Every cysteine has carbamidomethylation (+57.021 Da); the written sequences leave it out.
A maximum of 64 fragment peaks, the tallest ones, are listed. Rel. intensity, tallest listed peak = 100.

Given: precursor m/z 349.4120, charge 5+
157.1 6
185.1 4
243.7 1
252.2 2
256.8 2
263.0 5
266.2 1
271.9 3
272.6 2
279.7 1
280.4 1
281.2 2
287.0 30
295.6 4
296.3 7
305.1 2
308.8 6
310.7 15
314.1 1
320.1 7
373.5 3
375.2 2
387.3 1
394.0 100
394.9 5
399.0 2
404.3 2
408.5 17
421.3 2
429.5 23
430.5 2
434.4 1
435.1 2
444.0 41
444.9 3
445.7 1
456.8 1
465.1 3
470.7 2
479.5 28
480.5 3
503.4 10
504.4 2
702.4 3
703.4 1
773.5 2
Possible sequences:
- IAKKLTCAAVAIKRAE | 99%
Molecular formula: C76H139N23O21S; Monoisotopic mass: 1742.0237 Da; Mass error: -0.0 ppm; Intensity explained: 65%; Protein's organism: Schizosaccharomyces pombe; Observed mass: 1742.024 Da
Fragment annotation: {"394.0": "y(7)++", "444.0": "b(8)++", "479.5": "b(9)++", "429.5": "y(8)++", "408.5": "b(7)++", "503.4": "y(4)", "308.8": "y(5)++", "185.1": "b(2)", "465.1": "y(9)++", "504.4": "y(4) isotope"}

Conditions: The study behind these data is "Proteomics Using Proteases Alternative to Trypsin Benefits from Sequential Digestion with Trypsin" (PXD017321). The origin of the sample is Schizosaccharomyces pombe OY26. Conditions of this sample: strain: oy26; material: whole cell lysate; extract: in-gel digest with GluC. Proteins were subjected to digestion with Glu-C. These are CID spectra acquired on LTQ Orbitrap Elite. Low-resolution MS/MS; allow 0.5 m/z on fragment masses.